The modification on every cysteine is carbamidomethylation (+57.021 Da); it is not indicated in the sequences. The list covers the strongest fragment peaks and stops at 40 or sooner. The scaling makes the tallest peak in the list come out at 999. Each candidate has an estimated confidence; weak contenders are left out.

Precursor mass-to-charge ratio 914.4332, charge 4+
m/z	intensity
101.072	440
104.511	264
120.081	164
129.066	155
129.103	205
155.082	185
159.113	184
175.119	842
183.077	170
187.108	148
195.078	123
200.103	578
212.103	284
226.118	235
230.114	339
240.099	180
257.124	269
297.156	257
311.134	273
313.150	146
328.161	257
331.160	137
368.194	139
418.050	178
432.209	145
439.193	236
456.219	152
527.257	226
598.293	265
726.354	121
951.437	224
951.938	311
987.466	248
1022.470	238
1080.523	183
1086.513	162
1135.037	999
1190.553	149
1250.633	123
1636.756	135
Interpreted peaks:
y1 175.119
y9 1080.523
y16(2+) 951.437
y18(2+) 1022.470
y20(2+) 1086.513
y21(2+) 1135.037
b2 200.103
b3 328.161
b4 456.219
b5 527.257
b6 598.293
b8 726.354
y22-17(2+) 1190.553
b2-17 183.077
b3-17 311.134
b4-17 439.193
internal AG 129.066
internal PG 155.082
internal TQ-18 212.103
internal QP 226.118
internal TQ 230.114
internal QQ 257.124
internal PGAA 297.156
internal TTQ-18 313.150
internal TTQ 331.160
internal PGAAA 368.194
internal TTTQ 432.209
imm Q 101.072
y16(2+) isotope 951.938
Possible sequences:
  AQQQAAGATTTQTQPGAAAPSNDRHDATINYEVDR 90%
Modified residues: none; Molecular formula: C149H236N50O58; Organism: Bordetella bronchiseptica; Neutral mass: 3653.704 Da; Order not fixed by the main ion series: A1-Q2, G7-A8, T9-Q14, G16-A17, P20-D26, A27-D34

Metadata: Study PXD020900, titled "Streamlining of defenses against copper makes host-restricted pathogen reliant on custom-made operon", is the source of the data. Species: Bordetella bronchiseptica. Conditions of this sample: material: cells; medium: Stainer-Scholte medium. Protease for the digest: trypsin. Instrument: Q Exactive.